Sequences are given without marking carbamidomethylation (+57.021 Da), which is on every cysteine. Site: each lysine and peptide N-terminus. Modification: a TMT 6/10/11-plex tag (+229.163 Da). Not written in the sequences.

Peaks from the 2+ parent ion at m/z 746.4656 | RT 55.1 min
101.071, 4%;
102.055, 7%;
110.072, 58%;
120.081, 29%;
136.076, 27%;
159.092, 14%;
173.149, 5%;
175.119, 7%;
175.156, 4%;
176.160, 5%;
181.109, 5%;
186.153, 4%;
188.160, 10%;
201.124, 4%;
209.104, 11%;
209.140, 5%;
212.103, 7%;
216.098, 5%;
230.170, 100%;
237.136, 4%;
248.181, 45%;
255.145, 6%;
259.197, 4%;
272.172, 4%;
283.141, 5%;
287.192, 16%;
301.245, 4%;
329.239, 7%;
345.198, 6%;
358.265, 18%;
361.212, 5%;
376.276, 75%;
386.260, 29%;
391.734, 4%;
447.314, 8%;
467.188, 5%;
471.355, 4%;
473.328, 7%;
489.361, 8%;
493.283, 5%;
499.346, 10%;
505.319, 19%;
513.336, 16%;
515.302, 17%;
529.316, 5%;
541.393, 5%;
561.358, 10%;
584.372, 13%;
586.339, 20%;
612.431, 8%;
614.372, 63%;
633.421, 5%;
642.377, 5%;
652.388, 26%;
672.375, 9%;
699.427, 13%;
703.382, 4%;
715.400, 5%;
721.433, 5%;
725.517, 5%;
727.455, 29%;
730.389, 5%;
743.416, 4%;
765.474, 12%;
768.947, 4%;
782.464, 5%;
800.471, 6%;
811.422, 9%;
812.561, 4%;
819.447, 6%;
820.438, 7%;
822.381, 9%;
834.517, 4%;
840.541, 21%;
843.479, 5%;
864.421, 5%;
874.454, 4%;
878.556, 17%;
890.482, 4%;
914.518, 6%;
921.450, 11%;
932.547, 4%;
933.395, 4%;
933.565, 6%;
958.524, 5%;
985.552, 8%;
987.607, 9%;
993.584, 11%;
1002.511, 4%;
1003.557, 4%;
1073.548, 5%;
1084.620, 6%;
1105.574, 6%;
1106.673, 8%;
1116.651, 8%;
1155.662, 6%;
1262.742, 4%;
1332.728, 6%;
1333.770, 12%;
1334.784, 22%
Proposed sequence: GVIDLIFEK (0.99)
Modified residues: only the fixed ones | Theoretical neutral mass: 1490.9114 Da | Error: +3.5 ppm | Matched intensity: 44% | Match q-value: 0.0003 | From protein: Eukaryotic translation initiation factor 4 gamma 1 (EIF4G1, Q04637) | Protein positions: 796-804 | Observed mass: 1490.917 Da
Peak assignments:
102.055: imm(E)
120.081: imm(F)
230.170: tag ion
259.197: a1+
287.192: b1+
358.265: a2+
376.276: y1+
386.260: b2+
471.355: a3+
499.346: b3+
505.319: y2+
614.372: b4+
652.388: y3+
727.455: b5+
765.474: y4+
840.541: b6+
878.556: y5+
987.607: b7+
993.584: y6+
1106.673: y7+
1116.651: b8+

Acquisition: The sample was prepared from Homo sapiens. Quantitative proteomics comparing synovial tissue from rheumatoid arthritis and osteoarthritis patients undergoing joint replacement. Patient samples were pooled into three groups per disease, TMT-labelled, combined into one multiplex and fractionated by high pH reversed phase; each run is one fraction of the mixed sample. Synovial tissue lysed in SDT buffer (SDS, Tris, DTT), trypsin digestion, TMT labelling, high pH reversed-phase fractionation into fractions, LC-MS/MS on Q Exactive. Conditions of this sample: run type: fraction series; material: synovial tissue; mixed groups: rheumatoid arthritis pools and osteoarthritis pools; extract: high pH reversed-phase peptide fraction. For digestion, trypsin was used. The spectra come from Q Exactive, and fragmentation was by HCD.